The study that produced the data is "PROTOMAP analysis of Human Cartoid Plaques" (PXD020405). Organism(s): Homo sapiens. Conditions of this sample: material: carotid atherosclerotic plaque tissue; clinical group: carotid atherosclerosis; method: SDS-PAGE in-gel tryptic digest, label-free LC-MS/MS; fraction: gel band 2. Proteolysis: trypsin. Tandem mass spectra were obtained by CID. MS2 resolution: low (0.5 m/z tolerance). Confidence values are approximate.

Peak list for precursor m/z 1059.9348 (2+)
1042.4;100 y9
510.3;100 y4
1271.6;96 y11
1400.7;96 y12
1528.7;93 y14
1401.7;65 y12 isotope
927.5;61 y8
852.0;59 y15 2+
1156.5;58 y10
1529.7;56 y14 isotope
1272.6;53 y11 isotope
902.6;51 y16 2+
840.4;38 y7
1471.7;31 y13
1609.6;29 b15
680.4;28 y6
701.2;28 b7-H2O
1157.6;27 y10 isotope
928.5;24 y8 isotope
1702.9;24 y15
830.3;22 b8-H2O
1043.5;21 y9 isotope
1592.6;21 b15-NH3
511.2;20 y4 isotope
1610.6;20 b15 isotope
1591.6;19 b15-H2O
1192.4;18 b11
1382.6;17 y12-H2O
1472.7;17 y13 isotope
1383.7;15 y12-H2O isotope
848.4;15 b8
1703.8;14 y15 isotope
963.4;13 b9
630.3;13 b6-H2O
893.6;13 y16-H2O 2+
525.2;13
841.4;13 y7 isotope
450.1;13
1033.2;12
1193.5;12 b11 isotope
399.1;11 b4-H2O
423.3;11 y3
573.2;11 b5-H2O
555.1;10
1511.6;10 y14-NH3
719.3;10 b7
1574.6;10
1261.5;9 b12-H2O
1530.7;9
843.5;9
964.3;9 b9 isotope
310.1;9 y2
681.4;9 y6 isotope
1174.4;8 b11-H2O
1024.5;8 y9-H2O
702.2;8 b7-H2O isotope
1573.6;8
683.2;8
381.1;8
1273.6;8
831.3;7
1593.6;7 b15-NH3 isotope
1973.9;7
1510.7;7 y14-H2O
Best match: EGETC(pam)GAEDNDSC(cam)GISLYK - high
Modifications: propionamide on C5 and carbamidomethylation on C13; Molecular formula: C84H131N23O37S2; Precursor error: +1.5 ppm; Share of listed intensity explained: 93%; Cleavages seen: 14 of 18; Organism: Homo sapiens; Neutral mass: 2117.855 Da; Residues whose order the peaks leave open: E1-E3, G14-I15, Y18-K19